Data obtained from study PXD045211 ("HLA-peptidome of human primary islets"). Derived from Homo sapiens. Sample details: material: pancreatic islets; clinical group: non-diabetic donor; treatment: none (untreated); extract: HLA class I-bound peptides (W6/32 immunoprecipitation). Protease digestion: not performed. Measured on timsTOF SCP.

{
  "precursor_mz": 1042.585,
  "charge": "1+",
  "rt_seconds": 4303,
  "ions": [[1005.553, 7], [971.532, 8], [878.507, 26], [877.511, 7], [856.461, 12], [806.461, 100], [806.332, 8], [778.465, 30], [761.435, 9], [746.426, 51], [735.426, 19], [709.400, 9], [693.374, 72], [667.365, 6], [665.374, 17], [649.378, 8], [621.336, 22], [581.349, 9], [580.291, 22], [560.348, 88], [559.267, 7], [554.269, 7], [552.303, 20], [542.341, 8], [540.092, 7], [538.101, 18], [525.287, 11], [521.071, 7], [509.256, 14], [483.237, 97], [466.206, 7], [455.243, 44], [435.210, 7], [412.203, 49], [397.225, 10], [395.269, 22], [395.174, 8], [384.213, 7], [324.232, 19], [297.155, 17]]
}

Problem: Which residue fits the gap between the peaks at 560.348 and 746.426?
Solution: A difference of 186.078 is observed; it matches tryptophan (W), residue mass 186.079.

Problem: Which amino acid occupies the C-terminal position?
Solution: Phenylalanine, written F.

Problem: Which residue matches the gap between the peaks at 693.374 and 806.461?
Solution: The match is leucine or isoleucine (L/I): gap 113.087, residue mass 113.084.

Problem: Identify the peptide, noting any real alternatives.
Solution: APQWPIIAF (high)

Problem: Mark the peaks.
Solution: 297.155 b3, 324.232 int(PII), 395.269 int(PIIA), 397.225 int(WPI), 412.203 int(PQW), 455.243 a4, 466.206 b4-NH3, 483.237 b4, 509.256 int(PQWP), 525.287 int(QWPI), 552.303 a5, 560.348 y5, 580.291 b5, 665.374 a6, 693.374 b6, 735.426 int(PQWPII), 746.426 y6, 778.465 a7, 806.461 b7, 971.532 y8